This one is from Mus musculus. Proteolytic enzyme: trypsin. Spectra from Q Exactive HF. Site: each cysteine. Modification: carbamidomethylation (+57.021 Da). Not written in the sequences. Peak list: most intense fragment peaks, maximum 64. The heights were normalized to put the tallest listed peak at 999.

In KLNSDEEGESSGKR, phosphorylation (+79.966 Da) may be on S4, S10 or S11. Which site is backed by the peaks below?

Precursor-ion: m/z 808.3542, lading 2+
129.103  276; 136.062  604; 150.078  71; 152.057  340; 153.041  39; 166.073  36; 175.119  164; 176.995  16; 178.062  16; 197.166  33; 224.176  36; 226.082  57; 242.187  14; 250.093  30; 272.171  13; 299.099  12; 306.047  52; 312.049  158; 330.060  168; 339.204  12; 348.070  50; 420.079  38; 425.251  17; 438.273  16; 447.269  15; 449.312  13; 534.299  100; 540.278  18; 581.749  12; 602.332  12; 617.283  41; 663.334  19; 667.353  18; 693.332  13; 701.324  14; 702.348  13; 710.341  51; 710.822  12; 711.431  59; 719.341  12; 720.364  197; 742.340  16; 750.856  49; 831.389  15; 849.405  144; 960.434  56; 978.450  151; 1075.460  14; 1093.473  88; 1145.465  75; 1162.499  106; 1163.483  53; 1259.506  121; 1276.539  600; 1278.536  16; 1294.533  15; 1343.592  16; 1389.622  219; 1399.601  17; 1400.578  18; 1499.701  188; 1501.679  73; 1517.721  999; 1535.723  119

It is on S4, making the peptide KLNS(ph)DEEGESSGKR. The ions y7 at 720.364, y8 at 849.405 and y9 at 978.450 fit S4 and not S10. Take y7 at 720.364, y8 at 849.405 and y9 at 978.450: this evidence fits S4 and not S11.

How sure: firm, 99%
Labelled peaks:
y1: 175.119
b2-18: 224.176
b2: 242.187
b3-17: 339.204
b4-98: 425.251
y4: 447.269
y5: 534.299
b5-98: 540.278
y11-98(2+): 581.749
y6: 663.334
y7-18: 702.348
y7: 720.364
y8-18: 831.389
y8: 849.405
y9-18: 960.434
y9: 978.450
y10-18: 1075.460
y10: 1093.473
y11-98: 1162.499
y12-98: 1276.539
b13-98: 1343.592
y13-98: 1389.622